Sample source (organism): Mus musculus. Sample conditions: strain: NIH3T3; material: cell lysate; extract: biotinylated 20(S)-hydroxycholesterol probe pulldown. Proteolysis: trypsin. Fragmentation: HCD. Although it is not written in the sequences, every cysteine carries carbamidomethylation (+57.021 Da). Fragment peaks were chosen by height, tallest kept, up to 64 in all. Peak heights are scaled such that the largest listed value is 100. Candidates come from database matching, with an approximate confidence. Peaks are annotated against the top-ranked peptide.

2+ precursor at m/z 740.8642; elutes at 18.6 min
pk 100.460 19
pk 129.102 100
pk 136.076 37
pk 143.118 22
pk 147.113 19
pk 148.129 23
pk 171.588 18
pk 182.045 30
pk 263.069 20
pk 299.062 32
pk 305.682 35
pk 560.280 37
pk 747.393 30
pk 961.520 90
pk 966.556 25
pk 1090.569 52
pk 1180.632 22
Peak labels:
147.11: y1 +K
747.39: y7
961.52: y9 +TL
1090.57: y10 +E
263.07: b2 +DM(ox)
129.10: y1-H2O
Candidates, best first:
1. DM(ox)KETLGDDITVK (highly likely, 90%)
Calculated monoisotopic mass: 1479.7127 Da; Mass error: +0.8 ppm; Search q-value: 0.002; Protein: Signal peptide peptidase-like 2A (Sppl2a, Q9JJF9); Position in protein: 150-162; Organism: Mus musculus